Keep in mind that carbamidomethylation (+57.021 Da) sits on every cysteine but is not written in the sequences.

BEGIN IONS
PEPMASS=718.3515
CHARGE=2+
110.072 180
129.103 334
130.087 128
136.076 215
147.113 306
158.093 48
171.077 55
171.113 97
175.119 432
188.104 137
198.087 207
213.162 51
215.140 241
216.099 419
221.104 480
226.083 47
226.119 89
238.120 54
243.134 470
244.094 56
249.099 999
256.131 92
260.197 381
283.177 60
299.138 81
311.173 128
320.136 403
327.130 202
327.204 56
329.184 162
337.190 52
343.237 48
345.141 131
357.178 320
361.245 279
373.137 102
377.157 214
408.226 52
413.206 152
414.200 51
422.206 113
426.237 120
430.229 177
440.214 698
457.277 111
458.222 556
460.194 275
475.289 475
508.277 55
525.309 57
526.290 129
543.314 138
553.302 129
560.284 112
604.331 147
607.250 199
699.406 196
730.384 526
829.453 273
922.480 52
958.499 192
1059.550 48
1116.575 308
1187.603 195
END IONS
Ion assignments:
- y1, 175.119
- y4, 560.284
- y6, 730.384
- y7, 829.453
- y8, 958.499
- y9, 1059.550
- y10, 1116.575
- y11, 1187.603
- b2, 249.099
- b3, 320.136
- b4, 377.157
- b6, 607.250
- y1-NH3, 158.093
- y6-NH3++, 357.178
- b5-H2O, 460.194
- a2, 221.104
- H immonium, 110.072
Best match: (-17.03)-QHAGTEVGLQQER (confidence 99%)
Modifications: cyclisation to pyroglutamate on the N-terminus; Calculated monoisotopic mass: 1434.6852 Da; Share of listed intensity explained: 39%; Bonds covered: 8 of 12; Source protein: biotin synthase (bio-1, Q7RXK2); Protein positions: 416-428; Organism: Neurospora crassa; Precursor neutral mass: 1434.688 Da

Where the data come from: The sample comes from Neurospora crassa. The study asks how Neurospora crassa changes protein phosphorylation in the first minutes after sensing plant cell wall-related sugars. Sucrose-grown wild-type mycelium was starved briefly, then shifted for 2 min to D-galacturonic acid plus L-rhamnose, D-glucose, D-xylose, cellobiose or glucomannodextrins, or kept for 1 h without carbon, with 4 biological replicates. Global proteome and IMAC-enriched phosphoproteome were measured label-free. Experimental condition: strain: FGSC 2489; genotype: wild type; medium: Vogel's salts, pre-grown on 2% sucrose; treatment: cellobiose; dose: 0.5%; time: 2 minute. Digestion protease: trypsin. MS instrument: Q Exactive.